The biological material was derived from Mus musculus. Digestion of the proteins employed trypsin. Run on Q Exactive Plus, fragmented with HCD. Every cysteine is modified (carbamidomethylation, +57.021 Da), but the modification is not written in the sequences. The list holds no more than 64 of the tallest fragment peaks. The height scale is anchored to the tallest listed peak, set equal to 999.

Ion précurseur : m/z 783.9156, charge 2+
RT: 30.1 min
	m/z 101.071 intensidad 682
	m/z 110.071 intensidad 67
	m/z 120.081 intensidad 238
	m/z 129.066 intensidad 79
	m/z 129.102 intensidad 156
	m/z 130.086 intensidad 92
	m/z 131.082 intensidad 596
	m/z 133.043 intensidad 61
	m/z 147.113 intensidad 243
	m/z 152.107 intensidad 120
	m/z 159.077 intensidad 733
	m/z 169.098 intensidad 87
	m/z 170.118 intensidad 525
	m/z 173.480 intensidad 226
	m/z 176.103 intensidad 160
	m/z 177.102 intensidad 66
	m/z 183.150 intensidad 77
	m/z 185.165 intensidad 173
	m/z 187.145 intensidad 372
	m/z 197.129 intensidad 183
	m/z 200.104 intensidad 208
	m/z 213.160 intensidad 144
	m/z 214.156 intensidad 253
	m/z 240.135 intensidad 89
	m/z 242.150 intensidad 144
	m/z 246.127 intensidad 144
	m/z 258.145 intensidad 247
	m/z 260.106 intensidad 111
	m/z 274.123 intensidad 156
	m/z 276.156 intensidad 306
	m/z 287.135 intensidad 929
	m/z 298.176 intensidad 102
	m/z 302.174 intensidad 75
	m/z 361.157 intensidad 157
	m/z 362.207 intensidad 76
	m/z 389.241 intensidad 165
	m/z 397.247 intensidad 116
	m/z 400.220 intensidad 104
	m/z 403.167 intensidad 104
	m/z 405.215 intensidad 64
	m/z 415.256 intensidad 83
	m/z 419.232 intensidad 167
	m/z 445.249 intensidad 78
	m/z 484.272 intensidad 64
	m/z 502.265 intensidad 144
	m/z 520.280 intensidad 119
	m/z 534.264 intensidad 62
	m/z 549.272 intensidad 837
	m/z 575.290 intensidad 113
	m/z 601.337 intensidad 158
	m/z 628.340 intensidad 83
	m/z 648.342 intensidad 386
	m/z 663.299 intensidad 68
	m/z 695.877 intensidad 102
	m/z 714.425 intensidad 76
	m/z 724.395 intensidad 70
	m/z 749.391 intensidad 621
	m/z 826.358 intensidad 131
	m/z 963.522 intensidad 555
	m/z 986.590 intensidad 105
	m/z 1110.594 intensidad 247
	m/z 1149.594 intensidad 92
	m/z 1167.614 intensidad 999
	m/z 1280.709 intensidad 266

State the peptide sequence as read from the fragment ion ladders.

The precursor m/z of 783.9156 at charge 2+ translates to a neutral mass of 1565.817 Da.

Starting from water plus a proton (19.018), the y series reads from the C-terminus:
y1 147.113: +128.095 = K
y2 276.156: +129.043 = E
y3 389.241: +113.085 = L/I
y4 549.272: +160.031 = C(+57.02)
y5 648.342: +99.070 = V
y6 749.391: +101.049 = T
y? 963.522: +214.131 = a gap (could be L/I + T, in either order)
y? 1110.594: +147.072 = F
y? 1167.614: +57.020 = G
y? 1280.709: +113.095 = L/I
Delta mass, final y ion to intact peptide (MH+): 286.11 = a gap that this step does not resolve

b series from the N-terminal end, starting value H+ (1.007):
b2 159.077: +158.070 = a gap (could be A + S, or G + T, in either order)
b3 287.135: +128.058 = Q
b4 400.220: +113.085 = L/I

The steps fix <158.070>QLGF<214.131>TVCLEK, where a mass stands for residues that they leave open. L stands for leucine or isoleucine, which have the same mass.

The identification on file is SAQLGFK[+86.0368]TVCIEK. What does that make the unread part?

158.070 = SA (calculated 158.069)
214.131 = K[+86.0368] (calculated 214.132)
The whole peptide comes to 1565.812 Da, against 1565.817 measured.

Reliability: very likely, 90%
Identified fragments: 101.071: imm(Q), 120.081: imm(F), 129.102: y1-H2O, 130.086: y1-NH3, 131.082: a2, 133.043: imm(C(cam)), 147.113: y1, 159.077: b2, 200.104: int(AQ), 214.156: int(QL-CO), 242.150: int(QL), 246.127: int(CI-CO), 258.145: y2-H2O, 260.106: int(VC), 274.123: int(CI), 276.156: y2, 287.135: b3, 361.157: int(TVC), 362.207: int(FK[+86.0368]), 389.241: y3, 397.247: int(K[+86.0368]TV-H2O), 400.220: b4, 403.167: int(CIE), 415.256: int(K[+86.0368]TV), 419.232: int(GFK[+86.0368]), 520.280: int(GFK[+86.0368]T), 549.272: y4, 575.290: int(K[+86.0368]TVC), 648.342: y5, 695.877: y11-H2O++, 749.391: y6, 963.522: y7, 1110.594: y8, 1149.594: y9-H2O, 1167.614: y9, 1280.709: y10